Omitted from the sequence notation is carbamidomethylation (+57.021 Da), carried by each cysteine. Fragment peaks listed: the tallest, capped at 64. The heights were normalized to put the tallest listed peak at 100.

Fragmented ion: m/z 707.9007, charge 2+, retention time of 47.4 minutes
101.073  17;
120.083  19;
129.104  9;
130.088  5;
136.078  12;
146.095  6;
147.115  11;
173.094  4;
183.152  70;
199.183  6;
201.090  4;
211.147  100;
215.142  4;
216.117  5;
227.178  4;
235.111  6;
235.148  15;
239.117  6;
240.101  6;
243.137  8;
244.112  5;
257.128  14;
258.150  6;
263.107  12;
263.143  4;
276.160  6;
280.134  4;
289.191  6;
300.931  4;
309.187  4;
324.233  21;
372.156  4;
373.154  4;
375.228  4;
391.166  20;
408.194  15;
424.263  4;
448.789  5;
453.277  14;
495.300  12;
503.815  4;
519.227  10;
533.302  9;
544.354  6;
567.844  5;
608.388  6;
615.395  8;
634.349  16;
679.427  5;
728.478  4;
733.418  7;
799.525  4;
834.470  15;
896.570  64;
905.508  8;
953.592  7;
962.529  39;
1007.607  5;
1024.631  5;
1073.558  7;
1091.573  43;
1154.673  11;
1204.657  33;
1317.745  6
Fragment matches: {"y1 +K": 147.115, "y3 +AA": 289.191, "y6 +AAI": 544.354, "y7 +A": 615.395, "y8 +L": 728.478, "y10 +PA": 896.570, "y10(2+)": 448.789, "y11 +Q": 1024.631, "b2 +FD": 263.107, "b3 +Q": 391.166, "b4 +Q": 519.227, "y1-H2O": 129.104, "y1-NH3": 130.088, "y11-NH3": 1007.607, "b3-H2O": 373.154, "a2": 235.111, "int(DQQ)": 372.156, "int(PALAA)": 424.263, "int(PALAAA)": 495.300, "immonium Q": 101.073, "immonium F": 120.083}
Likeliest peptide: FDQQPALAAAIAAK 0.99
Calculated monoisotopic mass: 1413.7616 Da
Precursor mass error: +17.8 ppm
Intensity explained: 29%
Bonds covered: 8 of 13
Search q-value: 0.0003
Observed mass: 1413.787 Da

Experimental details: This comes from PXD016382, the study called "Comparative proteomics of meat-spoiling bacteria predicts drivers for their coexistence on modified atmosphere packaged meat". Conditions of this sample: material: bacterial cells; medium: meat simulation medium; time: exponential growth phase. Proteins were proteolysed with trypsin. Note that the data were acquired on Q Exactive HF-X with HCD fragmentation.